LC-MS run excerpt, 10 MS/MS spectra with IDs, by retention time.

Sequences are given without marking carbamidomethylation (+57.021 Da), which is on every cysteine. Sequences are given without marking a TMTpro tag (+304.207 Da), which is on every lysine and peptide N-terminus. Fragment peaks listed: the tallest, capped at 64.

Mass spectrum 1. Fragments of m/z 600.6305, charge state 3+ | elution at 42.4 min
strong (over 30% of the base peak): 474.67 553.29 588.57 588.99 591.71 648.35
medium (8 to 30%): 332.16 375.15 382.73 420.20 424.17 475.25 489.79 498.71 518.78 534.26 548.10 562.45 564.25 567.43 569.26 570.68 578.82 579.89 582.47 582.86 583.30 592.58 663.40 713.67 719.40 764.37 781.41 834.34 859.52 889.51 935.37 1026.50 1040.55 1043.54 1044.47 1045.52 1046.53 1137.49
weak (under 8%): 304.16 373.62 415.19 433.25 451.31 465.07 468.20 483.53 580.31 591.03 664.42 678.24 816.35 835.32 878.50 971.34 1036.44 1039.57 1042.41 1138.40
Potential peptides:
* CVVTTTDQDTAER - 90%
PTMs: only the fixed ones | Molecular formula: C66[13C]7H123N19[15N]2O29S | Precursor mass error: +0.3 ppm | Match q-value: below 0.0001 | Residues the ladder does not order: C1-V2, Q8-T10, E12-R13
Fragment assignments:
ion	m/z
y2	304.16
y3	375.15
b5++	433.25
y8++	468.20
b6-H2O++	474.67
y9++	518.78
b2	564.25
y10++	569.26
b3	663.40
b3 isotope	664.42
b10++	713.67
y6	719.40
b4	764.37
y7-H2O	816.35
y7	834.34
y7 isotope	835.32
y8	935.37
y9	1036.44
y10	1137.49
y10 isotope	1138.40

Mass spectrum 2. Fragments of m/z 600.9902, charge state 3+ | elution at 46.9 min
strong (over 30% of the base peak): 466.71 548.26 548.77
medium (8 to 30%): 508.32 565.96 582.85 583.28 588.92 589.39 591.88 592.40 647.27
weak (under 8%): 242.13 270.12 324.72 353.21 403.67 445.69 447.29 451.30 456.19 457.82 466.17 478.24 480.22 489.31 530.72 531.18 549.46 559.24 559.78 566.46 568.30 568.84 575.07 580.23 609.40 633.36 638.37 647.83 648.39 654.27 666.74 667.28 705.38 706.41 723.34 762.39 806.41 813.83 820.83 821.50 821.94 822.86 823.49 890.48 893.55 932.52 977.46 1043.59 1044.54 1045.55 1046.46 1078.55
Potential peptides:
* LNDDQSTGGTGK - 90%
PTMs: only the fixed ones | Molecular formula: C62[13C]14H127N17[15N]4O28 | Precursor mass error: -1.3 ppm | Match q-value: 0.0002 | Residues the ladder does not order: L1-Q5, G9-T10
Fragment assignments:
ion	m/z
y1	451.30
b6++	489.31
y2	508.32
b8++	568.30
y3-NH3	592.40
b3 or b10++	647.27
y5-H2O	705.38
y5-H2O isotope	706.41
y5	723.34
b5	890.48
b6	977.46
b7	1078.55

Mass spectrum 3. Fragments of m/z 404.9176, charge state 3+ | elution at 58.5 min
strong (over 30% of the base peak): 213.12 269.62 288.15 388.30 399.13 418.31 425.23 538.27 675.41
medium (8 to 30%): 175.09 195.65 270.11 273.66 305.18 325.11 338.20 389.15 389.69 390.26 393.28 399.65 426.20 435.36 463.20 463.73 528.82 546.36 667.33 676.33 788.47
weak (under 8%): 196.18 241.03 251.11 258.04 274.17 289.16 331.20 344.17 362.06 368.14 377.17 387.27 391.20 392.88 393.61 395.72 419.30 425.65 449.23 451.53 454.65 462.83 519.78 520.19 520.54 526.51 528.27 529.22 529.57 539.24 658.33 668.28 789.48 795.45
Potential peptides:
* IQELHIR - 99%
PTMs: only the fixed ones | Molecular formula: C48[13C]7H94N14[15N]2O14 | Precursor mass error: -0.1 ppm | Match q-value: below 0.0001 | Residues the ladder does not order: none
Fragment assignments:
ion	m/z
y1	175.09
y3++	213.12
y4++	269.62
b2++	273.66
y2	288.15
b3++	338.20
y6-NH3++ or y6-H2O++	389.69
p-H2O+++	399.13
b1	418.31
b1 isotope	419.30
y3	425.23
b5++	463.20
b6++	519.78
y4	538.27
y4 isotope	539.24
b2	546.36
b3-NH3	658.33
y5	667.33
y5 isotope	668.28
b3	675.41
b3 isotope	676.33
b4	788.47
b4 isotope	789.48
y6	795.45

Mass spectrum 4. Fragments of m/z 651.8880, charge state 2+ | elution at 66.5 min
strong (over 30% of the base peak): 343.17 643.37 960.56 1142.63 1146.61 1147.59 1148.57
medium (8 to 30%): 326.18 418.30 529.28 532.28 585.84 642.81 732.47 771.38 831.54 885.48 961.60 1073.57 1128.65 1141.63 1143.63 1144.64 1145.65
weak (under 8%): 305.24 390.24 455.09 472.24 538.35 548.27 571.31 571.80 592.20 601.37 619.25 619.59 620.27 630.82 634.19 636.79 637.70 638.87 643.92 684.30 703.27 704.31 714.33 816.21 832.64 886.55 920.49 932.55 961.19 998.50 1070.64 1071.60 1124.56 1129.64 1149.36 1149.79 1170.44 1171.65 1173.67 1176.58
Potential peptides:
* LNSLVEPAR - 99%
PTMs: only the fixed ones | Molecular formula: C51[13C]7H100N14[15N]2O17 | Precursor mass error: -1.0 ppm | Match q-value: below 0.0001 | Residues the ladder does not order: P7-A8
Fragment assignments:
ion	m/z
y3-NH3	326.18
y3	343.17
a1	390.24
b1	418.30
y4	472.24
b2	532.28
y5	571.31
b3-H2O	601.37
b3	619.25
p-H2O++	643.37
y6	684.30
b4	732.47
y7	771.38
b5	831.54
b5 isotope	832.64
y8	885.48
y8 isotope	886.55
a6	932.55
b6	960.56
b8	1128.65
b8 isotope	1129.64

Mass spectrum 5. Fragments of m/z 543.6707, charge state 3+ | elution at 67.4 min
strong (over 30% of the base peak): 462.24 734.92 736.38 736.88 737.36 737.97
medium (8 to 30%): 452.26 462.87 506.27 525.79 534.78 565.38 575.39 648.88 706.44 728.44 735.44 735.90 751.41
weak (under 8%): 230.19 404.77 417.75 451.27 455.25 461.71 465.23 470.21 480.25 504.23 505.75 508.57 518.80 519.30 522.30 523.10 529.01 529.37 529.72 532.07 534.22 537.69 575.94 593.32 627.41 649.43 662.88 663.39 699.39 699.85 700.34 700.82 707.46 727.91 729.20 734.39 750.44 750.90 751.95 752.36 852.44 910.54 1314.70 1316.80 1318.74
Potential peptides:
* AKDLIFTGR - 90%
PTMs: only the fixed ones | Molecular formula: C62[13C]14H127N15[15N]4O19 | Precursor mass error: -0.2 ppm | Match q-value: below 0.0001 | Residues the ladder does not order: none
Fragment assignments:
ion	m/z
b2++	404.77
b3++	462.24
y4	480.25
b4++	518.80
b5++	575.39
y5	593.32
y8++	627.41
b6++	648.88
b7++	699.39
y6	706.44
y6 isotope	707.46
b8++	728.44

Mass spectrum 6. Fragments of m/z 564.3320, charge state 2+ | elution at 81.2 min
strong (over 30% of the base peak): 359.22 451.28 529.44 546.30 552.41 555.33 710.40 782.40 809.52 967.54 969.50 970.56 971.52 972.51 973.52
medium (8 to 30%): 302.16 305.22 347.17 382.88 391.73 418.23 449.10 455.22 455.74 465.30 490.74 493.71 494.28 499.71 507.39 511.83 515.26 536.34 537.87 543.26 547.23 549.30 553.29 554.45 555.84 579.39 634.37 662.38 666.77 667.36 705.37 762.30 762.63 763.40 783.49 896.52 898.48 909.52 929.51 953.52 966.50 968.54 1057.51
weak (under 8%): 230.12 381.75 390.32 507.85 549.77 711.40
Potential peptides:
* LMLFSGR - 99%
PTMs: only the fixed ones | Molecular formula: C45[13C]7H87N11[15N]2O12S | Precursor mass error: +0.1 ppm | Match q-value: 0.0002 | Residues the ladder does not order: none
Fragment assignments:
ion	m/z
y3-NH3	302.16
a1	390.32
b1	418.23
b2	549.30
p-H2O++	555.33
y5	579.39
a3	634.37
b3	662.38
y6	710.40
y6 isotope	711.40
b4	809.52
b5	896.52
b6	953.52

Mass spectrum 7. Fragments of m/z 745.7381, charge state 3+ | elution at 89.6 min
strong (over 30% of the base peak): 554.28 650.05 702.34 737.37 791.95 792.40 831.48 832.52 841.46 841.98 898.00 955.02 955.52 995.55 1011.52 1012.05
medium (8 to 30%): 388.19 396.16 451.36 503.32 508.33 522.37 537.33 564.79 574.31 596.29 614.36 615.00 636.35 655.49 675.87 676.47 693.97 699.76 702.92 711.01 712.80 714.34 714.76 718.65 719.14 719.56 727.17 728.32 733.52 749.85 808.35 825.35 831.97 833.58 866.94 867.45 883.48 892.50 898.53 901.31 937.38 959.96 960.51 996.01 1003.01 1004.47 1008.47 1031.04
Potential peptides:
* TDIVVPQAVAEAYADAAAR - 99%
PTMs: only the fixed ones | Molecular formula: C92[13C]7H160N24[15N]2O32 | Precursor mass error: +2.6 ppm | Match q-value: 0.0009 | Residues the ladder does not order: T1-V4, P6-A8
Fragment assignments:
ion	m/z
y4	388.19
y5 or b2-H2O	503.32
y11++	554.28
y6	574.31
b9++	614.36
b10++	650.05
y14++	702.34
b11++	714.34
b4	733.52
y7	737.37
b12++	749.85
y8	808.35
b13++	831.48
b5	832.52
b5 isotope	833.58
b14++	866.94
y9	937.38
b16++	959.96
b17++	995.55
y10	1008.47
b18++	1031.04

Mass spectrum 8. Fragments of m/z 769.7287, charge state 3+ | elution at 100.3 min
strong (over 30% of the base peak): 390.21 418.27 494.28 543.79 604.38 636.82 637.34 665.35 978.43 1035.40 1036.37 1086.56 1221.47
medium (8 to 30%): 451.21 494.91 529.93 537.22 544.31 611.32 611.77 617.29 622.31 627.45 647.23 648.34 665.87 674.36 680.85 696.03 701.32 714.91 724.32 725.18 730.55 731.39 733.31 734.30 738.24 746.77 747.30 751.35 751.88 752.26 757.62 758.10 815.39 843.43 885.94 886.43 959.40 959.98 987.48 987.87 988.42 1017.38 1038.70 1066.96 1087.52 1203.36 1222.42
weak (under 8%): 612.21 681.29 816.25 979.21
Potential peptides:
* AQLLQEVWGYDYFGGTR - 99%
PTMs: only the fixed ones | Molecular formula: C101[13C]7H156N24[15N]2O30 | Precursor mass error: -0.6 ppm | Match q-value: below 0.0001 | Residues the ladder does not order: A1-L3, Q5-E6, D11-Y12, G15-T16
Fragment assignments:
ion	m/z
y4	390.21
b6++	494.28
y5	537.22
b7++	543.79
y10++	611.32
b3	617.29
b8++	636.82
b9++	665.35
b4	730.55
b4 isotope	731.39
b10++	746.77
y7	815.39
y7 isotope	816.25
b12++	886.43
b13++	959.40
y8	978.43
b6	987.48
b14++	988.42
y9	1035.40
y9 isotope	1036.37
b16++	1066.96
b7	1086.56
b7 isotope	1087.52
y10	1221.47
y10 isotope	1222.42

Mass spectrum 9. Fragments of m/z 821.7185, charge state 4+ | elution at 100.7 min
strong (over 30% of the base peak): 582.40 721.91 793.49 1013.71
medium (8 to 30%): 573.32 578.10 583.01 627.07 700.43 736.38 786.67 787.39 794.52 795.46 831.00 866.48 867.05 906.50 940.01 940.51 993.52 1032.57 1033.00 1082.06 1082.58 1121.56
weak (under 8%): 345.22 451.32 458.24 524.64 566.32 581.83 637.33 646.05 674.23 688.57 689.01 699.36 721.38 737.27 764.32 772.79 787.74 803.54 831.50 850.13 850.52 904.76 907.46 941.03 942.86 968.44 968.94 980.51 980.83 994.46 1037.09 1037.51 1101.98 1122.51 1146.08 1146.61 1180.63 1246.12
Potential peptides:
* EALLKPDTLAAFGQVQSIGYDLVAR - 99%
PTMs: only the fixed ones | Molecular formula: C137[13C]14H245N33[15N]4O43 | Precursor mass error: -0.7 ppm | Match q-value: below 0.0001 | Residues the ladder does not order: E1-K5, P6-A10, G13-Q14, V23-R25
Fragment assignments:
ion	m/z
y3	345.22
y4	458.24
y5	573.32
b5++	582.40
y6	736.38
y6 isotope	737.27
y7	793.49
y7 isotope	794.52
b10++	831.00
b11++	866.48
y8	906.50
y8 isotope	907.46
b12++	940.01
y9	993.52
y9 isotope	994.46
b14++	1032.57
b15++	1082.06
y10	1121.56
y10 isotope	1122.51
b16++	1146.08
b18++	1246.12

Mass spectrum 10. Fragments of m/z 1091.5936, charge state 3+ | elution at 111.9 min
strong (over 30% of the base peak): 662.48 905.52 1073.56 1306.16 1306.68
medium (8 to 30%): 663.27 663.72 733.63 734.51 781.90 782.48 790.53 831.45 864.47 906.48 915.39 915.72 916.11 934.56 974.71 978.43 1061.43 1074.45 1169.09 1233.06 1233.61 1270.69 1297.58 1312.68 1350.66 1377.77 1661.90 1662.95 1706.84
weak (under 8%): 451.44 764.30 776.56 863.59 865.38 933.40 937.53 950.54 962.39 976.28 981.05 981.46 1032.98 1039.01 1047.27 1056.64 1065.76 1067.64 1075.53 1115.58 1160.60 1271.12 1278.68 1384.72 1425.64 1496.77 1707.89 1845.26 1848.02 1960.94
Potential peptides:
* TWALEPIYVNAVSVLCQSFGAPNK - 99%
PTMs: only the fixed ones | Molecular formula: C138[13C]14H236N32[15N]4O41S | Precursor mass error: +0.9 ppm | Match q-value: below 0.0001 | Residues the ladder does not order: T1-L4, P6-I7, N10-V12, S13-V14, Q17-S18, P22-N23
Fragment assignments:
ion	m/z
y1	451.44
y3	662.48
y4	733.63
b4	776.56
y5	790.53
b12++	831.45
b5	905.52
b5 isotope	906.48
b14-H2O++	915.72
y6	937.53
b15++	981.05
b16++	1061.43
b7	1115.58
b18++	1169.09
b20++	1270.69
b8	1278.68
b21++	1306.68
y9	1312.68
b9	1377.77
b12	1661.90
b12 isotope	1662.95
b14	1848.02

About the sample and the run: The sample was sourced from Streptomyces formicae. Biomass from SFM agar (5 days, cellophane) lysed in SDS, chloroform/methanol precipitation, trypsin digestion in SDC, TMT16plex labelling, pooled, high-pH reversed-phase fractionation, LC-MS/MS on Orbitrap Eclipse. Sample details: material: whole-cell biomass; medium: SFM agar; time: 5 days growth. Digest: trypsin. Data were collected with CID fragmentation on Orbitrap Eclipse. Fragment tolerance: 0.5 m/z.